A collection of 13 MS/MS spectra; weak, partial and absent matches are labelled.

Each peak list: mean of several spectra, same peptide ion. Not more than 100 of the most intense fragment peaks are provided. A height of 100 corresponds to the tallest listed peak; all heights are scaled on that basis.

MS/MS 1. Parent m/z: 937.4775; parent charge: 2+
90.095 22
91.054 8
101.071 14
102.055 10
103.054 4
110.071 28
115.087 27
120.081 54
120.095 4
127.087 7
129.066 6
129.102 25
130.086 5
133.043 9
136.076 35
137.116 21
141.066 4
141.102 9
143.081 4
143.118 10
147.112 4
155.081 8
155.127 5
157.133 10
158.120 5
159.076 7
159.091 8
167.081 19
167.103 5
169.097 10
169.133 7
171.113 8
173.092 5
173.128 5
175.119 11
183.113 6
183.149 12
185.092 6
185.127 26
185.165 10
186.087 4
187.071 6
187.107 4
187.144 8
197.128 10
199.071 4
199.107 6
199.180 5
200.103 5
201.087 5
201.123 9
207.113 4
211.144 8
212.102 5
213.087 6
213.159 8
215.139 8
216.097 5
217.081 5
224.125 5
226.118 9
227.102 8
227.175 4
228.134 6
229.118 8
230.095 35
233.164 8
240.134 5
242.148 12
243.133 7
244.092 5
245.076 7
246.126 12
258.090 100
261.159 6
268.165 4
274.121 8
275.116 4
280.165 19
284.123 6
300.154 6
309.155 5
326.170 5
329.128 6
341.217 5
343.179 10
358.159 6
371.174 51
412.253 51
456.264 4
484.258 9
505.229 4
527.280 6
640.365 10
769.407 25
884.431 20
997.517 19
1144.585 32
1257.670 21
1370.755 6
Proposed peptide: (cam)-AAPC(cam)IIFIDEIDAVGR(cam)
Posterior probability: 0.30
Lower-ranked matches: AAPC(cam)IIFIDE(cam)IDAVGR(cam) 0.10; AAPC(cam)IIFID(cam)EIDAVGR(cam) 0.10; AAPC(cam)IIFIDEID(cam)AVGR(cam) 0.10
Peak annotations (best match):
129.066: b(1)
200.103: b(2)
101.071: a(1)
102.055: immonium E
120.081: immonium F
133.043: immonium C(cam)

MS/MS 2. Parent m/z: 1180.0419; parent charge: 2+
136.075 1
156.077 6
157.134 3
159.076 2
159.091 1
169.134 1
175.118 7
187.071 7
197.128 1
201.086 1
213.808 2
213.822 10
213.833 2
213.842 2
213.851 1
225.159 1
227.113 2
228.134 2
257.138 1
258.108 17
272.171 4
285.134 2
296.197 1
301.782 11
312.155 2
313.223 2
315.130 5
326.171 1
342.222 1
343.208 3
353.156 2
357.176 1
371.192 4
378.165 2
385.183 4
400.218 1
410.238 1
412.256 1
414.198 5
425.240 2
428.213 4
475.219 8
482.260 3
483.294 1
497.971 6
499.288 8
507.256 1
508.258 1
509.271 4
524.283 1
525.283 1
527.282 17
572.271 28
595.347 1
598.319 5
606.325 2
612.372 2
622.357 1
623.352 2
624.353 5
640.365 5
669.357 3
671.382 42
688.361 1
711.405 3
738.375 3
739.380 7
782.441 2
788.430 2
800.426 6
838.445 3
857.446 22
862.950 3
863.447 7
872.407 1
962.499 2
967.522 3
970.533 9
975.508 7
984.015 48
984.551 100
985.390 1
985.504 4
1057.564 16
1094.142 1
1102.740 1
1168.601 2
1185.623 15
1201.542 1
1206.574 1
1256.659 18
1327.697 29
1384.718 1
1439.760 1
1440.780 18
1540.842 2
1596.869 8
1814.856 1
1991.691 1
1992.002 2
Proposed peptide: GEAIGVIAAQS(ph)IGEPGTQLT(ph)MR
Posterior probability: 0.55
Lower-ranked matches: GEAIGVIAAQS(ph)IGEPGT(ph)QLTMR 0.25; GEAIGVIAAQSIGEPGT(ph)QLT(ph)MR 0.05
Peak annotations (best match):
175.118: y(1)
187.071: b(2)
258.108: b(3)
371.192: b(4)
428.213: b(5)
527.282: b(6)
640.365: b(7)
711.405: b(8)
782.441: b(9)
509.271: b(6)-H2O
622.357: b(7)-H2O
159.076: a(2)
400.218: a(5)
499.288: a(6)
612.372: a(7)

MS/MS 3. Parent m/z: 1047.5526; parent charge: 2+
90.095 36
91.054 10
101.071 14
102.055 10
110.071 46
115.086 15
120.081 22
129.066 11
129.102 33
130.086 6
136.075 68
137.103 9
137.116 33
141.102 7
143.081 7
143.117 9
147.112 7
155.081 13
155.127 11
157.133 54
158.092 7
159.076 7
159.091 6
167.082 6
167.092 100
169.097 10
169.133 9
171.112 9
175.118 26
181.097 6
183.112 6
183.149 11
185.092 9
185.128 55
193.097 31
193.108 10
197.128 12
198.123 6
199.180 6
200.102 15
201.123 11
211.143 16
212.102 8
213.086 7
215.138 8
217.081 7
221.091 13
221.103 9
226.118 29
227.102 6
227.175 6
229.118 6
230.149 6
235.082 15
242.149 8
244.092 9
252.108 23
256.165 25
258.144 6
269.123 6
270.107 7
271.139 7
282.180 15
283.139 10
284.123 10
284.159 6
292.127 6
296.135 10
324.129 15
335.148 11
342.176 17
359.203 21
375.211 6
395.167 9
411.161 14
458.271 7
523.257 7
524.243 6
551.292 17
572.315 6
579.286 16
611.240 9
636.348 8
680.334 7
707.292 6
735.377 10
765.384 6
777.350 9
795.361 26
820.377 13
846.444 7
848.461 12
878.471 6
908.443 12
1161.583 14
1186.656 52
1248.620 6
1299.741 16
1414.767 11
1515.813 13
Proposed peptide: AIAEH(cam)TDLPQILYNVPSR
Posterior probability: 0.85
Lower-ranked matches: AIAE(cam)HTDLPQILYNVPSR 0.10
Mods: carbamidomethylation on H5 | Formula: C93H148N26O29
Peak annotations (best match):
175.118: y(1)
359.203: y(3)
458.271: y(4)
572.315: y(5)
735.377: y(6)
848.461: y(7)
1186.656: y(10)
1299.741: y(11)
1414.767: y(12)
1515.813: y(13)
185.128: b(2)
256.165: b(3)
579.286: b(5)
680.334: b(6)
795.361: b(7)
908.443: b(8)
158.092: y(1)-NH3
342.176: y(3)-NH3
846.444: y(14)-H2O 2+
777.350: b(7)-H2O
157.133: a(2)
551.292: a(5)
284.159: VPS internal
395.167: AEH(cam) internal
411.161: H(cam)TD internal
524.243: H(cam)TDL internal
101.071: immonium Q
102.055: immonium E
110.071: immonium H
136.075: immonium Y

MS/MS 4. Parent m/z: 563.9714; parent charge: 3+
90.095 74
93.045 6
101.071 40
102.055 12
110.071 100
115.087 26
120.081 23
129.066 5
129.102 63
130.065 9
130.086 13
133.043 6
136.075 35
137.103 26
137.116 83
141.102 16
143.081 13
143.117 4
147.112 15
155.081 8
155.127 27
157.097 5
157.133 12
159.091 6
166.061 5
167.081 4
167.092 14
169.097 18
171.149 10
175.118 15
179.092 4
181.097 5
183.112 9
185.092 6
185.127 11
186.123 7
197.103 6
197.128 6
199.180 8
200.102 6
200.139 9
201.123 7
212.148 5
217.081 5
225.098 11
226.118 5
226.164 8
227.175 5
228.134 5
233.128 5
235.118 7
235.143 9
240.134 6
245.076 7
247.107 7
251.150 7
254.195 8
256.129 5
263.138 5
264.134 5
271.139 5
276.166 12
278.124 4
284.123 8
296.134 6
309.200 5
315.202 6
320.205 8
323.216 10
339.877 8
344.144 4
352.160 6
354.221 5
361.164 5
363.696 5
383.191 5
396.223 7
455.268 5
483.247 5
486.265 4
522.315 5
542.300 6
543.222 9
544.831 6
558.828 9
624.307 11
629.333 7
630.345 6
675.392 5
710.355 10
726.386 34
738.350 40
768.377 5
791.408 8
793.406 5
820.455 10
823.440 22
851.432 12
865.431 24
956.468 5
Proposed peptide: GGR(+10)GASQNIIPSSTGAAK(+8)
Posterior probability: 0.99
Mods: a heavy SILAC label on R3 and a heavy SILAC label on K18 | Formula: C56[13C]12H118N18[15N]6O25
Peak annotations:
155.127: y(1)
226.164: y(2)
354.221: y(4)
455.268: y(5)
542.300: y(6)
629.333: y(7)
726.386: y(8)
363.696: y(8) 2+
624.307: b(7)
738.350: b(8)
851.432: b(9)
137.116: y(1)-H2O
263.138: y(6)-NH3 2+
264.134: b(3)-NH3
361.164: b(8)-NH3 2+
710.355: a(8)
823.440: a(9)
101.071: immonium Q
630.345: y(7) isotope

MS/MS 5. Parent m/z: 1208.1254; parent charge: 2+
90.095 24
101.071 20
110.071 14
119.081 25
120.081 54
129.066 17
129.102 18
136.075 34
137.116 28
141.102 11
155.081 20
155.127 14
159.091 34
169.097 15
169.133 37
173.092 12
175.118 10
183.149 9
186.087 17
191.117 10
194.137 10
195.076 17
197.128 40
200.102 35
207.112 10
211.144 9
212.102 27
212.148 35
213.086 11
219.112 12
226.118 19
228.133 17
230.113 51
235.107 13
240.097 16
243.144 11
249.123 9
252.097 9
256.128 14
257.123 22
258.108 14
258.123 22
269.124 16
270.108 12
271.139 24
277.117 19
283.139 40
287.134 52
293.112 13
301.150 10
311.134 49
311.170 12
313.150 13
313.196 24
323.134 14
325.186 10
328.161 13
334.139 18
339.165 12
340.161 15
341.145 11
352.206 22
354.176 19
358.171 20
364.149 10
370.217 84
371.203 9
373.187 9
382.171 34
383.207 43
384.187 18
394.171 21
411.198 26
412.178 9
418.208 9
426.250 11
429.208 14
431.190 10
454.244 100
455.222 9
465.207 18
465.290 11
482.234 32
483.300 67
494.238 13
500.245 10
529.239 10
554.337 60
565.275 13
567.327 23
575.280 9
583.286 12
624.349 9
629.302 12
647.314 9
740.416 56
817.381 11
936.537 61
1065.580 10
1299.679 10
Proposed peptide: TQGAAAFEGAVIAYEPVWAIGTGK(+8)
Posterior probability: 0.99
Mods: a heavy SILAC label on K24 | Formula: C105[13C]6H167N25[15N]2O33
Peak annotations:
155.127: y(1)
212.148: y(2)
313.196: y(3)
370.217: y(4)
483.300: y(5)
554.337: y(6)
740.416: y(7)
936.537: y(9)
1065.580: y(10)
1299.679: y(12)
230.113: b(2)
287.134: b(3)
358.171: b(4)
429.208: b(5)
500.245: b(6)
647.314: b(7)
137.116: y(1)-H2O
194.137: y(2)-H2O
352.206: y(4)-H2O
465.290: y(5)-H2O
212.102: b(2)-H2O
213.086: b(2)-NH3
269.124: b(3)-H2O
270.108: b(3)-NH3
340.161: b(4)-H2O
341.145: b(4)-NH3
411.198: b(5)-H2O
412.178: b(5)-NH3
482.234: b(6)-H2O
629.302: b(7)-H2O
129.066: GA internal
169.133: PV-CO internal
186.087: QG internal
191.117: AF-CO internal
197.128: PV internal
200.102: GAA internal
207.112: AY-CO internal
219.112: AF internal
228.133: GAV internal
235.107: AY internal
240.097: EGA-H2O internal
249.123: FE-CO internal
257.123: QGA internal
258.108: EGA internal
258.123: WA internal
271.139: GAAA internal
277.117: FE internal
293.112: YE internal
328.161: QGAA internal
334.139: FEG internal
364.149: AYE internal
371.203: WAI internal
383.207: PVW internal
454.244: PVWA internal
567.327: PVWAI internal
624.349: PVWAIG internal
101.071: immonium Q
120.081: immonium F
136.075: immonium Y
159.091: immonium W

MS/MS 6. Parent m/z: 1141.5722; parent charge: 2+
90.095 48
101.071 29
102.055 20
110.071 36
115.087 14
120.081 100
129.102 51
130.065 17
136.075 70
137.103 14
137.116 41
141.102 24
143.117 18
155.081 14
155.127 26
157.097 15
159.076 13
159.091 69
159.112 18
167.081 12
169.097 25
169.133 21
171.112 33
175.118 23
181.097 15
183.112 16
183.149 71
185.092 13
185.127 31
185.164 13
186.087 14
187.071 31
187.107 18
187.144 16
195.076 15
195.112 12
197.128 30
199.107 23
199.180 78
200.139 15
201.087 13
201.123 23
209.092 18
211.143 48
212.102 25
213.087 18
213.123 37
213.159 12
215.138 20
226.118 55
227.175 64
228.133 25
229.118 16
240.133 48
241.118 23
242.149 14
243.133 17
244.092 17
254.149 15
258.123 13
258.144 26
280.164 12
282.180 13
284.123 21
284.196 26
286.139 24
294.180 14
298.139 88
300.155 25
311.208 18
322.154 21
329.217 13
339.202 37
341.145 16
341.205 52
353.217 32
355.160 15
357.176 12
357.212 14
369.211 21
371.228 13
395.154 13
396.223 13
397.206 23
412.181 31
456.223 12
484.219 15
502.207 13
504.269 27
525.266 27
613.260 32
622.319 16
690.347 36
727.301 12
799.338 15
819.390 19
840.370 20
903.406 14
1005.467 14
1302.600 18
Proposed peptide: ILGSVGEPINPEAWEWYWK(+8)
Posterior probability: 0.99
Mods: a heavy SILAC label on K19 | Formula: C104[13C]6H152N22[15N]2O29
Peak annotations:
155.127: y(1)
341.205: y(2)
504.269: y(3)
690.347: y(4)
819.390: y(5)
1005.467: y(6)
1302.600: y(9)
227.175: b(2)
284.196: b(3)
371.228: b(4)
137.116: y(1)-H2O
353.217: b(4)-H2O
199.180: a(2)
240.133: LGS-H2O internal
258.144: LGS internal
284.123: GEP internal
286.139: VGE internal
298.139: PEA internal
341.145: NPE internal
357.212: LGSV internal
397.206: GEPI internal
412.181: NPEA internal
484.219: PEAW internal
502.207: WEW internal
613.260: PEAWE internal
622.319: PINPEA internal
799.338: PEAWEW internal
102.055: immonium E
136.075: immonium Y
159.091: immonium W

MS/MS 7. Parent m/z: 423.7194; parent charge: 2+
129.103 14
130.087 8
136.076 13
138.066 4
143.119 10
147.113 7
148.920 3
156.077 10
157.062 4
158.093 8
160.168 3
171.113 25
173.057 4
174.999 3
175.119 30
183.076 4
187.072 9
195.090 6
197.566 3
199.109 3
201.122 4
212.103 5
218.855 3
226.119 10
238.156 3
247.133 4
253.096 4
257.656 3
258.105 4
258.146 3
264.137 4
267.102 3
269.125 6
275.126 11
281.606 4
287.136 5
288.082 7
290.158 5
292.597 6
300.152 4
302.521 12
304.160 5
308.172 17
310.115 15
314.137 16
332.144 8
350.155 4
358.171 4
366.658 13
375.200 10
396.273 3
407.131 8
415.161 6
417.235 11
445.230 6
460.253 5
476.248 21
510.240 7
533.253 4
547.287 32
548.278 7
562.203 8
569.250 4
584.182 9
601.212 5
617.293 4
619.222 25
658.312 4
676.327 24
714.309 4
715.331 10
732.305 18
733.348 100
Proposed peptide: IGEATAER
Posterior probability: 0.99
Mods: none | Formula: C34H59N11O14
Peak annotations:
175.119: y(1)
304.160: y(2)
375.200: y(3)
476.248: y(4)
547.287: y(5)
676.327: y(6)
733.348: y(7)
171.113: b(2)
158.093: y(1)-NH3
287.136: y(2)-NH3
358.171: y(3)-NH3
658.312: y(6)-H2O
143.119: a(2)
187.072: GE internal
258.105: GEA internal

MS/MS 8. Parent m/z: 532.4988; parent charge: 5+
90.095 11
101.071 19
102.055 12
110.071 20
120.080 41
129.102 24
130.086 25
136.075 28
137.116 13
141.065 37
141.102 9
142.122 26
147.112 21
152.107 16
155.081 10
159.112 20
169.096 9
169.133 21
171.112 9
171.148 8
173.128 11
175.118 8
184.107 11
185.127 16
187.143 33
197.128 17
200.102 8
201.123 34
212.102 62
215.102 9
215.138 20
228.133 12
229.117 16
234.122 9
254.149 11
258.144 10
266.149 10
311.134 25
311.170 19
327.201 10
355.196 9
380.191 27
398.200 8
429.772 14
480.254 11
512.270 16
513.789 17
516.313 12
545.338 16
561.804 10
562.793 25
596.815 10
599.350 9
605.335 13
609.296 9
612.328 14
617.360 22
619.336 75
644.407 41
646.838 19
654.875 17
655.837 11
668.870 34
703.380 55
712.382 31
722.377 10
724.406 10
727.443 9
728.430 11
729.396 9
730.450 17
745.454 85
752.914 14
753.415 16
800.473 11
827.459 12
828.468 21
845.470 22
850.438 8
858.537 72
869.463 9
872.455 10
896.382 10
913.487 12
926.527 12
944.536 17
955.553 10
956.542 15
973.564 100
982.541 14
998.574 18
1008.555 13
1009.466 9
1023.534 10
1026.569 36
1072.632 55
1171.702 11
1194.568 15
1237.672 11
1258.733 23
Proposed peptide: LTGM(ox)AFRVPTPNVSVVDLTVRLEK
Posterior probability: 0.90
Mods: oxidation on M4 | Formula: C118H200N32O35S
Peak annotations:
147.112: y(1)
545.338: y(4)
644.407: y(5)
745.454: y(6)
858.537: y(7)
429.772: y(7) 2+
973.564: y(8)
1072.632: y(9)
1171.702: y(10)
1258.733: y(11)
215.138: b(2)
129.102: y(1)-H2O
130.086: y(1)-NH3
258.144: y(2)-H2O
727.443: y(6)-H2O
728.430: y(6)-NH3
955.553: y(8)-H2O
956.542: y(8)-NH3
197.128: b(2)-H2O
254.149: b(3)-H2O
355.196: b(4)-CH4SO
729.396: b(7)-CH4SO
828.468: b(8)-CH4SO
1026.569: b(10)-CH4SO
1237.672: b(12)-CH4SO
187.143: a(2)
311.170: PNV internal
398.200: PNVS internal
102.055: immonium E
120.080: immonium F

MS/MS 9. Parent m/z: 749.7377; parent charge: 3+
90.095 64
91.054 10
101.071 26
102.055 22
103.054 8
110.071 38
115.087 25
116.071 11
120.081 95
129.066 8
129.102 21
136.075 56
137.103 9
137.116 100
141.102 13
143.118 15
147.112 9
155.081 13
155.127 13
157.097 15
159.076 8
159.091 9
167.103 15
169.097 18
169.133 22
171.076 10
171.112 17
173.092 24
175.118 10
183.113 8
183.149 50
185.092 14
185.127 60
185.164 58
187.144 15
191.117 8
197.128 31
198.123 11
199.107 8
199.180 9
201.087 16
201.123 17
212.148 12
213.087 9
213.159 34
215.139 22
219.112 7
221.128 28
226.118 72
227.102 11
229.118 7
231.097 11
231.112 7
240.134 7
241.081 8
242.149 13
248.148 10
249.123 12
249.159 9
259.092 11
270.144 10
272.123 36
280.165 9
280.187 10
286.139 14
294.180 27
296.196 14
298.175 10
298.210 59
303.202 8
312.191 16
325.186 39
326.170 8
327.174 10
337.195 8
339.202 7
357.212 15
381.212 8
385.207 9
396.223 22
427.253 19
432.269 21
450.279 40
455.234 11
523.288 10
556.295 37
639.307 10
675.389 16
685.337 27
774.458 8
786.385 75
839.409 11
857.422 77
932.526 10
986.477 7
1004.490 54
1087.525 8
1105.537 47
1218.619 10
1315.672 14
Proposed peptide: AEK(+8)LPQVASPLTFATEEEIR(+10)
Posterior probability: 0.99
Mods: a heavy SILAC label on K3 and a heavy SILAC label on R20 | Formula: C87[13C]12H161N19[15N]6O33
Peak annotations:
185.127: y(1)
298.210: y(2)
427.253: y(3)
556.295: y(4)
685.337: y(5)
786.385: y(6)
857.422: y(7)
1004.490: y(8)
1105.537: y(9)
1218.619: y(10)
1315.672: y(11)
201.087: b(2)
337.195: b(3)
450.279: b(4)
675.389: b(6)
774.458: b(7)
932.526: b(9)
839.409: y(7)-H2O
986.477: y(8)-H2O
1087.525: y(9)-H2O
432.269: b(4)-H2O
173.092: a(2)
280.165: SPL-H2O internal
294.180: PLT-H2O internal
298.175: SPL internal
312.191: PLT internal
325.186: PQV internal
339.202: LPQ internal
396.223: PQVA internal
101.071: immonium Q
102.055: immonium E
120.081: immonium F

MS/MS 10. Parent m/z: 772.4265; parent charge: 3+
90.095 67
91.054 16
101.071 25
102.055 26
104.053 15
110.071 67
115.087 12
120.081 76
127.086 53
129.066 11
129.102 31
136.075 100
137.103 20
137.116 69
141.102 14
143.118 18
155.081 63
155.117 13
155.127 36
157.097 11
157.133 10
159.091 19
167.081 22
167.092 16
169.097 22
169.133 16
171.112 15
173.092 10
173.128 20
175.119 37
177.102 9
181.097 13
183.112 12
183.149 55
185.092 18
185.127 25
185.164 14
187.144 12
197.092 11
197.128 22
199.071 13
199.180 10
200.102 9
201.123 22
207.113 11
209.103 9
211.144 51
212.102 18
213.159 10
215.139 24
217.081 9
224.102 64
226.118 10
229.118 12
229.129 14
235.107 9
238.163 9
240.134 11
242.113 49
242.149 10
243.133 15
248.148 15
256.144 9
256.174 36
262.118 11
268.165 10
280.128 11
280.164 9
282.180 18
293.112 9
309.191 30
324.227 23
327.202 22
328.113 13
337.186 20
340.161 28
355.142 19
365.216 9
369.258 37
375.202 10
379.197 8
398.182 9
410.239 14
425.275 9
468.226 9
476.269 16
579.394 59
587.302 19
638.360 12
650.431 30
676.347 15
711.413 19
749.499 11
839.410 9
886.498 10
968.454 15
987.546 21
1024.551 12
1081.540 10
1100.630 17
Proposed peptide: GPSIMPGGQK(+8)EAYELVAPILTK(+8)
Posterior probability: 0.90
Mods: a heavy SILAC label on K10 and a heavy SILAC label on K22 | Formula: C92[13C]12H171N21[15N]4O31S
Peak annotations:
155.127: y(1)
256.174: y(2)
369.258: y(3)
579.394: y(5)
650.431: y(6)
749.499: y(7)
155.081: b(2)
242.113: b(3)
137.116: y(1)-H2O
238.163: y(2)-H2O
224.102: b(3)-H2O
337.186: b(4)-H2O
468.226: b(5)-H2O
127.086: a(2)
212.102: PGG internal
268.165: VAP internal
282.180: API internal
324.227: PIL internal
340.161: PGGQ internal
425.275: PILT internal
476.269: PGGQK(+8) internal
101.071: immonium Q
102.055: immonium E
104.053: immonium M
136.075: immonium Y

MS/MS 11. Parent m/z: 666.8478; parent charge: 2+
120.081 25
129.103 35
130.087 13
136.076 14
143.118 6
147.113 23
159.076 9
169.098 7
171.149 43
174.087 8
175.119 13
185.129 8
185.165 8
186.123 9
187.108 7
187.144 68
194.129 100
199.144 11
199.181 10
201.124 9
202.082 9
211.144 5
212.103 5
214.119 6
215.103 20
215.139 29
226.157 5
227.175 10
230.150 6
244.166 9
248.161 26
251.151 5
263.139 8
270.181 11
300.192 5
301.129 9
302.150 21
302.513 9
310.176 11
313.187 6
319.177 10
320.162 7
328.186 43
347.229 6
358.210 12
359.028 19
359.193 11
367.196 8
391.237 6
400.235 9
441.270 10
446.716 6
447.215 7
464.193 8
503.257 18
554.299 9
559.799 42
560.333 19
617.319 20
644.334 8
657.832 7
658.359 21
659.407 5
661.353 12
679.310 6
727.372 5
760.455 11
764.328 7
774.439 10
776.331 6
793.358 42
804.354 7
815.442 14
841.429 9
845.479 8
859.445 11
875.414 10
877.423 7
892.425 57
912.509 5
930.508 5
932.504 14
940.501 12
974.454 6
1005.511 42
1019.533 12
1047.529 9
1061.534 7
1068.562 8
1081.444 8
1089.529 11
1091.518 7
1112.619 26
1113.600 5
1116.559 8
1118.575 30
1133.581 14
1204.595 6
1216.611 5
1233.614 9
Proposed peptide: VDILVNNAGGGGPK with a sodium ion in place of a proton (+21.982 Da) (unlocalised)
Posterior probability: 0.99
Peak annotations:
169.098: y(1)
679.310: y(8)
793.358: y(9)
892.425: y(10)
446.716: y(10) 2+
1005.511: y(11)
503.257: y(11) 2+
559.799: y(12) 2+
1233.614: y(13)
617.319: y(13) 2+
215.103: b(2)
328.186: b(3)
441.270: b(4)
776.331: y(9)-NH3
310.176: b(3)-H2O
187.108: a(2)
300.192: a(3)
212.103: GGP internal
447.215: y(10) 2+ isotope

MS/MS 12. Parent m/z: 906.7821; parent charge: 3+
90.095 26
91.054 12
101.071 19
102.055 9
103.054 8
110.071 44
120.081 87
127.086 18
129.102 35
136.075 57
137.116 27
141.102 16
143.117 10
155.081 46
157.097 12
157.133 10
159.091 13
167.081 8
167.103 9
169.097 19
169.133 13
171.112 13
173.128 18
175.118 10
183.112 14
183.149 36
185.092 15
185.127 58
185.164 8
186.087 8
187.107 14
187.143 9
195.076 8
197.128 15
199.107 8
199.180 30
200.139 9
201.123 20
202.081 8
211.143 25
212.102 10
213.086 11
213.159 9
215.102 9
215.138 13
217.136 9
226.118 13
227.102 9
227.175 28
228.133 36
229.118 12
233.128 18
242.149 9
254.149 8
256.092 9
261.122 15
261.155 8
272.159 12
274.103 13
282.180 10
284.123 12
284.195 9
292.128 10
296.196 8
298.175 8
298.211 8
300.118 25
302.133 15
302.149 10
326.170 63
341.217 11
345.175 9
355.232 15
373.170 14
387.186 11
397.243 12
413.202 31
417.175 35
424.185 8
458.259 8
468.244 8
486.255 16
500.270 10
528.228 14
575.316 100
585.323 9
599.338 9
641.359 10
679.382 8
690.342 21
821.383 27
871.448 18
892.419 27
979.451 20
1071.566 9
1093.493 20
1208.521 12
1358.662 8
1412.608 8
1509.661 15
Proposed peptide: ILASDVVSPLDVPGFDNSAMDGYAVR(+10)
Posterior probability: 0.99
Mods: a heavy SILAC label on R26 | Formula: C113[13C]6H186N26[15N]4O40S
Peak annotations:
185.127: y(1)
284.195: y(2)
355.232: y(3)
575.316: y(5)
690.342: y(6)
821.383: y(7)
892.419: y(8)
979.451: y(9)
1093.493: y(10)
1208.521: y(11)
1412.608: y(13)
1509.661: y(14)
227.175: b(2)
298.211: b(3)
500.270: b(5)
599.338: b(6)
199.180: a(2)
254.149: VPG internal
256.092: ASD-H2O internal
272.159: LAS internal
274.103: ASD internal
284.123: SDV-H2O internal
292.128: GYA internal
298.175: SPL internal
302.133: SDV internal
302.149: PGF internal
326.170: PLD internal
373.170: ASDV internal
387.186: LASD internal
397.243: VSPL internal
413.202: SPLD internal
417.175: PGFD internal
120.081: immonium F
136.075: immonium Y

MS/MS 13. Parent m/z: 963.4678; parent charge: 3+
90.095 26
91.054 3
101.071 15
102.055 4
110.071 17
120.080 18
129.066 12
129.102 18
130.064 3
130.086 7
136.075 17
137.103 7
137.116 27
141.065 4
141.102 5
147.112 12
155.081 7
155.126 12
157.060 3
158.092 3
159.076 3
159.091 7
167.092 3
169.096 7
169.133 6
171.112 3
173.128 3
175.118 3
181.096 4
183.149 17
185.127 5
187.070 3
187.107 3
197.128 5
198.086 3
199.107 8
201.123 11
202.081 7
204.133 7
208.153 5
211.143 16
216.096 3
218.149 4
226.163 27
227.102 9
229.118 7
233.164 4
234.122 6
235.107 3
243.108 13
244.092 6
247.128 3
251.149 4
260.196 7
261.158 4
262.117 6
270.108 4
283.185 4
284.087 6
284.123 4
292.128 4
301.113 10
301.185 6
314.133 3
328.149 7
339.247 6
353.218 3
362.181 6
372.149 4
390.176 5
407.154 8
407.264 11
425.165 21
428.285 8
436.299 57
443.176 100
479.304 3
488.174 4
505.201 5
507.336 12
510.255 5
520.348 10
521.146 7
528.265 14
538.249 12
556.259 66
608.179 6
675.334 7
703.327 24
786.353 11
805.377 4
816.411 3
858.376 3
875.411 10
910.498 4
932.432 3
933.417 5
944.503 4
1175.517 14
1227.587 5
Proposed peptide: GANFDK(+8)YAGQDIVSNASCTTNCLAPLAK(+8)
Posterior probability: 0.90
Mods: a heavy SILAC label on K6 and a heavy SILAC label on K28 | Formula: C110[13C]12H194N30[15N]4O42S2
Peak annotations:
155.126: y(1)
226.163: y(2)
339.247: y(3)
436.299: y(4)
507.336: y(5)
129.066: b(2)
243.108: b(3)
390.176: b(4)
505.201: b(5)
875.411: b(8)
932.432: b(9)
1175.517: b(11)
137.116: y(1)-H2O
208.153: y(2)-H2O
488.174: b(5)-NH3
858.376: b(8)-NH3
101.071: a(2)
362.181: a(4)
292.128: YAG internal
301.113: GQD internal
353.218: APLA internal
372.149: AGQD internal
120.080: immonium F
136.075: immonium Y

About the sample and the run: Species: Escherichia coli. The experiment used HCD for fragmentation.